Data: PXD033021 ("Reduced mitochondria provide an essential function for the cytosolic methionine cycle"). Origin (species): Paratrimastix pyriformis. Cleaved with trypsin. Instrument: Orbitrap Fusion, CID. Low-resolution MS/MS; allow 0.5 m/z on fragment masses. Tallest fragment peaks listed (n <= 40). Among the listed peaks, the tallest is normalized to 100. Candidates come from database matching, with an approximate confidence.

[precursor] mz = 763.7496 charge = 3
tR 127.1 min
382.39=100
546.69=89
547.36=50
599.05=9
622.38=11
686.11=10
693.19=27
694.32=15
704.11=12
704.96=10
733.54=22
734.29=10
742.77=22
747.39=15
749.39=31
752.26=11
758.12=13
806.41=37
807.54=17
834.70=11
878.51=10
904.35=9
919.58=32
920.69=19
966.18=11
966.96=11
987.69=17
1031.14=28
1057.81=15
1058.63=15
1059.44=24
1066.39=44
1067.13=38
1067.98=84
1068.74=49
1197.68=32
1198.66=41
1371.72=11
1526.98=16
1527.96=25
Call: (tmt)-STGFALIYDTLDAC(cam)K(tmt)R - 99%
Modifications: a TMT 6/10/11-plex tag on the N-terminus, carbamidomethylation on C14 and a TMT 6/10/11-plex tag on K15
Explained intensity: 46%
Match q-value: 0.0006
Protein match: 40S ribosomal protein S24 (PAPYR_10156, A0ABQ8UAR0)
Protein's organism: Paratrimastix pyriformis
Residues whose order the peaks leave open: S1-F4, Y8-D9, T10-L11, A13-R16
Fragment ions: [(382.39, "y4++"), (546.69, "y7++"), (622.38, "b4"), (686.11, "y9++"), (693.19, "b5"), (694.32, "b5 isotope"), (733.54, "y10-H2O++"), (742.77, "y10++"), (758.12, "p-H2O+++"), (806.41, "b6"), (807.54, "b6 isotope"), (834.70, "y12++"), (878.51, "y5"), (919.58, "b7"), (920.69, "b7 isotope"), (1197.68, "b9"), (1526.98, "b12")]